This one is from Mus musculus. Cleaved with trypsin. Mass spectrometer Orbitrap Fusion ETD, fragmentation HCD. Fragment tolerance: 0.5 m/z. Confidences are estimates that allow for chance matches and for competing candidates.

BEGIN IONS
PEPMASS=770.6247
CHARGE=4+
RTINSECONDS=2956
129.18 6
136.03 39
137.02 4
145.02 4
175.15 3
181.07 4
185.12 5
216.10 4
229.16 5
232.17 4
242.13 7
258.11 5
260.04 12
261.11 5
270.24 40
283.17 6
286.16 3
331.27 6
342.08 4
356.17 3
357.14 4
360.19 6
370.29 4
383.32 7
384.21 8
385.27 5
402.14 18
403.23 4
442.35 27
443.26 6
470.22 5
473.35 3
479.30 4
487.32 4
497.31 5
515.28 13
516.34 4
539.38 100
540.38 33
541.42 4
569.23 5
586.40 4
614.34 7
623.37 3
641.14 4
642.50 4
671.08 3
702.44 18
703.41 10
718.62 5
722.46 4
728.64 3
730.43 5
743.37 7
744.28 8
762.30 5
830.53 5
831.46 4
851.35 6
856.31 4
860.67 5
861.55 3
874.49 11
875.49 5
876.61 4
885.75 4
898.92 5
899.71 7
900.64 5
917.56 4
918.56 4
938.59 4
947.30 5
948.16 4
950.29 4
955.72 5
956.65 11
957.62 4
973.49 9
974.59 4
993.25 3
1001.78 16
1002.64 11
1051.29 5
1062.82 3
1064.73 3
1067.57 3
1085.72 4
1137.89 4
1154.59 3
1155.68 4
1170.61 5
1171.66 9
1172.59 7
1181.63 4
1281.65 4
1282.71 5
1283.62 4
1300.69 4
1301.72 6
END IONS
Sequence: SGDAAIVEMVPGKPM[+57.0215]C[+57.0215]VESFSQYPPLGR
Estimated probability: 50%
Close rivals: SGDAAIVEMVPGKPMC[+57.0215]VE[+57.0215]SFSQYPPLGR [15%]
Positional isomers that this scan does not fully resolve.
Precursor neutral mass: 3078.470 Da
Annotated peaks (top candidate): 175.15 y1 +R | 442.35 y4 +PLG | 539.38 y5 +P | 270.24 y5^2+ | 702.44 y6 +Y | 830.53 y7 +Q | 917.56 y8 +S | 145.02 b2 +SG | 260.04 b3 +D | 331.27 b4 +A | 402.14 b5 +A | 515.28 b6 +I | 614.34 b7 +V | 743.37 b8 +E | 874.49 b9 +M | 973.49 b10 +V | 242.13 b3-H2O | 384.21 b5-H2O | 497.31 b6-H2O | 136.03 Imm-Y | 403.23 b5 M+1 | 443.26 y4 M+1 | 516.34 b6 M+1 | 540.38 y5 M+1 | 703.41 y6 M+1 | 831.46 y7 M+1 | 875.49 b9 M+1 | 974.59 b10 M+1